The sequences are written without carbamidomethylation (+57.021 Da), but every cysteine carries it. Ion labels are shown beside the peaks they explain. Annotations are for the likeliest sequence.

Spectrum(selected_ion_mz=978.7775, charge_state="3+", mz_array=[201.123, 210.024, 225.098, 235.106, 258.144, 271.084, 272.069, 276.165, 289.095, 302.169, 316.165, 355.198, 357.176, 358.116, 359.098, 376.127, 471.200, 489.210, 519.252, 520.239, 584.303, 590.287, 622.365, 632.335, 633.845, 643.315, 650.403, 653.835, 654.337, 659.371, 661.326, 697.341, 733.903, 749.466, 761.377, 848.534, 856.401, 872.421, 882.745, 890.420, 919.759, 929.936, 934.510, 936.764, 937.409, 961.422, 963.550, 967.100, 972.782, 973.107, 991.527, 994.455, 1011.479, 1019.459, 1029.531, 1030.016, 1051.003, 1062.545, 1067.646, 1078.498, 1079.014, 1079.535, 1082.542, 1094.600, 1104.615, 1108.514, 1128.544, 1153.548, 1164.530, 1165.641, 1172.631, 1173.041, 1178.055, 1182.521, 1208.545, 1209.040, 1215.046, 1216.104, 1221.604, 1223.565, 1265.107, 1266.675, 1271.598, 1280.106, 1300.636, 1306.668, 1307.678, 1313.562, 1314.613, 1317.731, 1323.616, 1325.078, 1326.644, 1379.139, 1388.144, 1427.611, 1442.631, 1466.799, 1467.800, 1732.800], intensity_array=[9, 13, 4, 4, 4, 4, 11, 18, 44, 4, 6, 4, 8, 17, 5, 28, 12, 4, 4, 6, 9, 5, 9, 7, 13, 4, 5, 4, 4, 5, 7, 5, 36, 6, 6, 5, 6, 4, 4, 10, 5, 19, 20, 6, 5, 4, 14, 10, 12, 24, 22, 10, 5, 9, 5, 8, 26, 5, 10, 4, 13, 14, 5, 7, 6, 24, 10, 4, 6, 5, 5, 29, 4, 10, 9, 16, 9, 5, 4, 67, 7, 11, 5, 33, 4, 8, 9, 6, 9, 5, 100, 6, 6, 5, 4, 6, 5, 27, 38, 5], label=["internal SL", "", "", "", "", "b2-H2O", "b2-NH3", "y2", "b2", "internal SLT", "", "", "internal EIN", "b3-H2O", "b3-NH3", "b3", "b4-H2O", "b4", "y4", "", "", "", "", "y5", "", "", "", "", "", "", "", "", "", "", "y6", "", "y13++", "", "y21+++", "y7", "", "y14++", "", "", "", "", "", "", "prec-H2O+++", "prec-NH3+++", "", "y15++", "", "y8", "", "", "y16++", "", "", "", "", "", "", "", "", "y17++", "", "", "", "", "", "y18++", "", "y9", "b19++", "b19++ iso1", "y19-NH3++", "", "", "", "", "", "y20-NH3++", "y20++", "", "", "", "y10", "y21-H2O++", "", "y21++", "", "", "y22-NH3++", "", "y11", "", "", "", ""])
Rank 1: CQSLTEDLEFRKNMYEEEINETR (confidence 99%)
Mods: only the fixed ones; Elemental formula: C122H192N34O46S2; Explained intensity: 49%; Protein: Lamin-B1 (Lmnb1, P14733); Position in protein: 199-221; Stretches of unproven order: C1-Q2, R11-K12, N20-E21, T22-R23

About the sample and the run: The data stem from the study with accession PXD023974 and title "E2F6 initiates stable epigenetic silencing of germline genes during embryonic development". The material is from Mus musculus. Sample conditions: strain: E14TG2a embryonic stem cells; material: nuclear extract; genotype: 3xHA-E2F6 expressing; treatment: anti-HA immunoprecipitation. Instrument of acquisition: Q Exactive Plus.